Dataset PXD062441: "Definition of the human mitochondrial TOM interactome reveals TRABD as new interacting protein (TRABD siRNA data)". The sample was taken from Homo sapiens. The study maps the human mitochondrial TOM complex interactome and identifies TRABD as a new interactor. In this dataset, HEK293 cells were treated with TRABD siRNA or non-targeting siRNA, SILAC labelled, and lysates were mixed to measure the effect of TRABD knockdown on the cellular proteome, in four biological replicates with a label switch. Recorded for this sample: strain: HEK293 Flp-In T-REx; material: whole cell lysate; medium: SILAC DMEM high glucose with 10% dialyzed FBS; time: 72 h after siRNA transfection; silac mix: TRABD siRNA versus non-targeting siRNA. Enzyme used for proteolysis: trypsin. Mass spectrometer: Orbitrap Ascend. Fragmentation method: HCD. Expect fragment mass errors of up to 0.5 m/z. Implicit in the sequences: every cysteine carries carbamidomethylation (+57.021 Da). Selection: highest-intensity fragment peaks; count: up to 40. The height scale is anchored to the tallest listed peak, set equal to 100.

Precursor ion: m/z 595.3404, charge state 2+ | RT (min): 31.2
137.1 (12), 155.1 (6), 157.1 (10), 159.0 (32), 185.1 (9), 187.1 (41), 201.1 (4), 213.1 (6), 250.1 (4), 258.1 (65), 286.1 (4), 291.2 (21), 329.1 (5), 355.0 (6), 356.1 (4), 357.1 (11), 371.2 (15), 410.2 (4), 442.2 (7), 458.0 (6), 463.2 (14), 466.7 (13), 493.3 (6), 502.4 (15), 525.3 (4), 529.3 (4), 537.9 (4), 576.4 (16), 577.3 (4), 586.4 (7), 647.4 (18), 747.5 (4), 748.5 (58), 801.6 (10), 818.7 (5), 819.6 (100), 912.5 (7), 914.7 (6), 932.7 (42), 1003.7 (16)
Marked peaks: 819.6 y8; 258.1 b3; 748.5 y7; 932.7 y9; 187.1 b2; 159.0 a2; 291.2 y2; 647.4 y6; 576.4 y5; 1003.7 y10; 502.4 y10^2; 371.2 b4; 463.2 y4; 466.7 y9^2; 137.1 y1-H2O; 801.6 y8-H2O; 442.2 b5; 155.1 y1; 458.0 y9-H2O^2; 914.7 y9-H2O; 525.3 b6-H2O; 410.2 y8^2; 537.9 y11^2; 577.3 y5 isotope
Best match: DAALATALGDK[Label:13C(6)15N(2)]K[Label:13C(6)15N(2)], 99%
Calculated monoisotopic mass: 1188.6685 Da
Mass error: -1.9 ppm
Backbone bonds with an ion: 10 of 11
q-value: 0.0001
Protein's organism: Homo sapiens
Neutral mass: 1188.666 Da